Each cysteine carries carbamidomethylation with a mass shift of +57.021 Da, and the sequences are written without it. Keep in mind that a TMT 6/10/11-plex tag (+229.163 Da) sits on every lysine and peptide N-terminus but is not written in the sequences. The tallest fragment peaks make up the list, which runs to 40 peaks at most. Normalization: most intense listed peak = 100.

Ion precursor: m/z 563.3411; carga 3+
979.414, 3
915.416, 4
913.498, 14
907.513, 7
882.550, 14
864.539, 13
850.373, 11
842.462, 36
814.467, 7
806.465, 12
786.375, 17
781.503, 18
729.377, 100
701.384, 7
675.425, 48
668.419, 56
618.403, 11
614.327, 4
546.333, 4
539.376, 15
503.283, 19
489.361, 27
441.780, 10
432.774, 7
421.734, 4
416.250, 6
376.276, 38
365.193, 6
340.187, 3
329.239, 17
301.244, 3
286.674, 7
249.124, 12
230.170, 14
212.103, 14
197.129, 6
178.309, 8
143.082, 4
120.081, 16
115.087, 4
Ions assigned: intact tag = 230.170; a1 = 301.244; b1 = 329.239; int PIE = 340.187; y1 = 376.276; y2 = 489.361; b3 = 539.376; y3 = 618.403; b4 = 668.419; y4 = 675.425; b5 = 781.503; y5 = 806.465; b6-H2O = 864.539; b6 = 882.550; y6 = 907.513
Peptide matches:
* VPIEITMGELK: 99%
Formula: C71[13C]8H136N14[15N]2O21S
Theoretical neutral mass: 1686.9996 Da
Error: +1.1 ppm
Cleavages seen: 9 of 10
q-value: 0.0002
Residues the ladder does not order: P2-I3

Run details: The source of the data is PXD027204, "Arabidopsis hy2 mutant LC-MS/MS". The sample originates from Arabidopsis thaliana. Protein cleavage by trypsin. The fragmentation method was HCD, and the measurements were made on Orbitrap Fusion Lumos.